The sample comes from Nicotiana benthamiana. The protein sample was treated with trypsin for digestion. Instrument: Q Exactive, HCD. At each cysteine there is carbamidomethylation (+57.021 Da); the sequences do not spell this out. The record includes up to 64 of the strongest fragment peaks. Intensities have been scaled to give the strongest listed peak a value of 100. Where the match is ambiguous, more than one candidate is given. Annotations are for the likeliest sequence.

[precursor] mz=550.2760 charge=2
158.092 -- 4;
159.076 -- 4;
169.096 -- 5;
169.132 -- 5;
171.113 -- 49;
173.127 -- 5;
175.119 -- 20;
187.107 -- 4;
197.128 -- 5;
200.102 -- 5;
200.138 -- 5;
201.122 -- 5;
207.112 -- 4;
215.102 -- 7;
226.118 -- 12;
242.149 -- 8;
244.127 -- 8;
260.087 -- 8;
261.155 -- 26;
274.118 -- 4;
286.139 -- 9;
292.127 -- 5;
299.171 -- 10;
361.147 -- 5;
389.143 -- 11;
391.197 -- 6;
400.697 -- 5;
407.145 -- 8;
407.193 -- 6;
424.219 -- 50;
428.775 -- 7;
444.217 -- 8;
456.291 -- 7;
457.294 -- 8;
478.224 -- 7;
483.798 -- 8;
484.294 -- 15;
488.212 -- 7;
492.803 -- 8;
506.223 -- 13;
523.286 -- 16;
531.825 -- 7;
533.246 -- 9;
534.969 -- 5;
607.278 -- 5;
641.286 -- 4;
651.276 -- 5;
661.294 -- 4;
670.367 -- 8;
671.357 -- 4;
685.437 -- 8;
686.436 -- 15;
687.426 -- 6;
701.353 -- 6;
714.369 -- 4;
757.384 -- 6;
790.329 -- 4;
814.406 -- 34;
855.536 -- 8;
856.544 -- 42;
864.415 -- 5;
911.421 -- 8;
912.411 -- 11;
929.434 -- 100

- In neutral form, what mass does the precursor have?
  1098.537 Da, which is the difference m/z − 1.00728 multiplied by 2.

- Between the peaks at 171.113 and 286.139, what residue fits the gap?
  Between the peaks lies a gap of 115.026, matching aspartate (D), for which the residue mass is 115.027.

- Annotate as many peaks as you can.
  261.16 = y2+ | 424.22 = y3+ | 523.29 = y4+ | 757.38 = y6+ | 814.41 = y7+ | 929.43 = y8+ | 171.11 = b2+ | 286.14 = b3+ | 244.13 = y2-NH3+ | 407.19 = y3-NH3+ | 911.42 = y8-H2O+ | 912.41 = y8-NH3+ | 187.11 = int VD-CO | 215.10 = int VD | 260.09 = int DGS | 274.12 = int GSF-H2O | 292.13 = int GSF | 391.20 = int GSFV

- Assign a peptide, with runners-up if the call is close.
    AVDGSFVYNK, probability 99%